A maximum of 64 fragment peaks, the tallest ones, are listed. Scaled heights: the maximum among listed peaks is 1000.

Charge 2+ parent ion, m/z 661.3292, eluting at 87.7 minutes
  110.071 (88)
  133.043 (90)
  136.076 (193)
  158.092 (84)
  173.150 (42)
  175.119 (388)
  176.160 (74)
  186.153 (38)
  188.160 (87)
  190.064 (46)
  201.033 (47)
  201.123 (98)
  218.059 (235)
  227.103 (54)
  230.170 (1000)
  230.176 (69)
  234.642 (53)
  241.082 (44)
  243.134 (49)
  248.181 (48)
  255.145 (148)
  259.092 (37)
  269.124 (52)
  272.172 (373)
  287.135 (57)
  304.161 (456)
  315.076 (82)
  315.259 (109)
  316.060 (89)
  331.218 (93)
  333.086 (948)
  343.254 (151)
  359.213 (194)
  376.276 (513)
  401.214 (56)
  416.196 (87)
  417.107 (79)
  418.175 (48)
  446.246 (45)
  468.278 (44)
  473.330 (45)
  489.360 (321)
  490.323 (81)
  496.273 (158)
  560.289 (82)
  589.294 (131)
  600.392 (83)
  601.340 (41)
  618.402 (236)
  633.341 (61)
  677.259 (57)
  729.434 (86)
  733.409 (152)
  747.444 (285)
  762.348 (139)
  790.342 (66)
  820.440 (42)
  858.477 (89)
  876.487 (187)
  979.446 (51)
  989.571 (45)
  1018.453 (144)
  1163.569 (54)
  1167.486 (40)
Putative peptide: C[+57.0215]GDLEEELK[+229.1629] [confident]
Mods: carbamidomethylation on C1 and a TMT 6/10/11-plex tag on K9
Elemental formula: C52[13C]4H93N12[15N]O21S
Calculated mass: 1320.6434 Da
Precursor mass error: +0.3 ppm
Share of listed intensity explained: 46%
Cleavages seen: 7 of 8
Neutral mass: 1320.644 Da
Order not fixed by the main ion series: C1-G2
Peak assignments:
133.043 a1
190.064 a2
218.059 b2
230.170 whole tag
315.076 b3-H2O
333.086 b3
376.276 y1
489.360 y2
600.392 y3-H2O
618.402 y3
729.434 y4-H2O
747.444 y4
858.477 y5-H2O
876.487 y5
989.571 y6

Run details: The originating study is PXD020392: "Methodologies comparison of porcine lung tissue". The sample was sourced from Sus scrofa domesticus. Conditions of this sample: material: lung tissue; tmt mix: control and hydrogen sulfide inhalation lung samples; fraction: fraction 4. Protease for the digest: trypsin. Instrument = Orbitrap Fusion Lumos; fragmentation = HCD.